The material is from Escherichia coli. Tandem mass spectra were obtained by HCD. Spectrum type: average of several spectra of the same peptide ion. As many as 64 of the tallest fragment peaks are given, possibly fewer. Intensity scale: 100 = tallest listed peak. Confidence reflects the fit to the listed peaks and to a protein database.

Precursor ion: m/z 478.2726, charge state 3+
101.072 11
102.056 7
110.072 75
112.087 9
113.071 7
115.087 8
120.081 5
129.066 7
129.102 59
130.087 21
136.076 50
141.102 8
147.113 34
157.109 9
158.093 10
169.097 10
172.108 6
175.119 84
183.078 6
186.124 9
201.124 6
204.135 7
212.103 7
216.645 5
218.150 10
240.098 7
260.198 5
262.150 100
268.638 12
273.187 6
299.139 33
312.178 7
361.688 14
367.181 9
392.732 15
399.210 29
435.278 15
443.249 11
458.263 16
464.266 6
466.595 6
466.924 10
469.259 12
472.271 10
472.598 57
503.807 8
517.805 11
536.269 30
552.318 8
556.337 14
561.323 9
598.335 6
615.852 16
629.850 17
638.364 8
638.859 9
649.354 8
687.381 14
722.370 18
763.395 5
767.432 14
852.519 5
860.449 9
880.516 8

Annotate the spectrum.
110.072 imm H; 112.087 imm R-NH3; 120.081 imm F; 157.109 b2(2+); 158.093 y1-NH3; 175.119 y1; 212.103 int PN; 268.638 y4(2+); 312.178 y2; 392.732 b6(2+); 399.210 y3; 443.249 b3-NH3; 472.271 precursor-H2O(3+); 472.598 precursor-NH3(3+); 517.805 b8(2+); 536.269 y4; 552.318 b9-H2O(2+); 556.337 b4-NH3; 561.323 b9(2+); 629.850 b10(2+); 638.859 y10(2+); 649.354 y5; 763.395 y6; 767.432 b6-NH3; 860.449 y7; 880.516 b7-NH3

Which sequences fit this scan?
RRFLPNLHSHR (99%)

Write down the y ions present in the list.
y1, y2, y3, y4, y5, y6, y7 and y10.

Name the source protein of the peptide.
Large ribosomal subunit protein bL28 (rpmB, P0A7M2), residues 27 to 37.